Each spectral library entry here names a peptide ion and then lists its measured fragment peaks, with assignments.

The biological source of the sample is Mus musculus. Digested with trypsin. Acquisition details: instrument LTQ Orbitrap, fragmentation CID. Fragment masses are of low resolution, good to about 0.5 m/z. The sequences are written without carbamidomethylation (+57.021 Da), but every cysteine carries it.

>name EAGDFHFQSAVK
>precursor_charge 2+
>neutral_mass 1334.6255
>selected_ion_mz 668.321
m/z 246.24 | ab 0.015
m/z 404.44 | ab 0.016
m/z 410.31 | ab 0.014
m/z 443.40 | ab 0.015
m/z 482.58 | ab 0.045
m/z 510.27 | ab 0.015
m/z 516.41 | ab 0.071
m/z 568.22 | ab 0.046
m/z 569.06 | ab 0.018
m/z 574.85 | ab 0.014
m/z 575.51 | ab 0.016
m/z 579.44 | ab 0.014
m/z 582.64 | ab 0.013
m/z 591.44 | ab 0.109
m/z 592.34 | ab 0.054
m/z 593.27 | ab 0.018
m/z 597.29 | ab 0.025
m/z 604.09 | ab 0.046
m/z 605.04 | ab 0.017
m/z 608.19 | ab 0.013
m/z 616.09 | ab 0.036
m/z 616.90 | ab 0.079
m/z 618.62 | ab 0.016
m/z 619.85 | ab 0.027
m/z 631.35 | ab 0.015
m/z 633.25 | ab 0.029
m/z 634.33 | ab 0.067
m/z 635.08 | ab 0.022
m/z 637.11 | ab 0.015
m/z 637.95 | ab 0.016
m/z 640.39 | ab 0.017
m/z 642.86 | ab 0.025
m/z 644.04 | ab 0.027
m/z 646.17 | ab 0.027
m/z 647.67 | ab 0.025
m/z 650.66 | ab 0.086
m/z 651.52 | ab 0.045
m/z 652.48 | ab 0.015
m/z 657.26 | ab 0.022 | id b6
m/z 659.58 | ab 1.000 | id precursor-18^2+
m/z 660.53 | ab 0.229
m/z 679.43 | ab 0.035 | id y6
m/z 680.51 | ab 0.020 | id y6 iso1
m/z 705.57 | ab 0.016
m/z 741.52 | ab 0.069
m/z 742.59 | ab 0.013
m/z 792.52 | ab 0.026
m/z 804.48 | ab 0.028 | id b7
m/z 816.49 | ab 0.040 | id y7
m/z 817.58 | ab 0.015 | id y7 iso1
m/z 822.52 | ab 0.049
m/z 828.57 | ab 0.030
m/z 829.50 | ab 0.030
m/z 849.54 | ab 0.059
m/z 850.50 | ab 0.023
m/z 888.64 | ab 0.033
m/z 889.59 | ab 0.018
m/z 892.65 | ab 0.014
m/z 932.54 | ab 0.013
m/z 956.71 | ab 0.040
m/z 963.63 | ab 0.027 | id y8
m/z 964.65 | ab 0.015 | id y8 iso1
m/z 1072.52 | ab 0.015
m/z 1189.61 | ab 0.020
$$$$
Match confidence: near certain, 99%